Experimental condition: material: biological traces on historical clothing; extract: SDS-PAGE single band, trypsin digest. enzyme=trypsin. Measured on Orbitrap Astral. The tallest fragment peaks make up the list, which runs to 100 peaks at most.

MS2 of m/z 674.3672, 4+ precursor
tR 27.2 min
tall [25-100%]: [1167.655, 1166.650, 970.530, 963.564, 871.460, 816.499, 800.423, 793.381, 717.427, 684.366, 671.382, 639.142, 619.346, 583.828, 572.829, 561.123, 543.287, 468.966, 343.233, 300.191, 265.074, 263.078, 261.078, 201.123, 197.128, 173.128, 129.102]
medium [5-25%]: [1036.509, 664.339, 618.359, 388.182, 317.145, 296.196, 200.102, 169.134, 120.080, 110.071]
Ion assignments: 173.13: a2 | 201.12: b2 | 543.29: y5 | 1167.66: y11 iso1 | 800.42: y7 | 1166.65: y11 | 871.46: y8 | 619.35: y12^2 | 583.83: y11^2 | 300.19: b3 | 970.53: y9 | 671.38: y6 | 120.08: F immonium | 296.20: internal-PVV
Candidate: SLVSLFAGKDEPAAAAPVVAEKPAAER (fairly confident)
Molecular formula: C120H196N32O38
Monoisotopic mass: 2693.4388 Da
Share of listed intensity explained: 45%
Backbone bonds with an ion: 9 of 26
Measured neutral mass: 2693.440 Da
Order taken from the database: S1-L2, S4-A15, P17-V18, P23-R27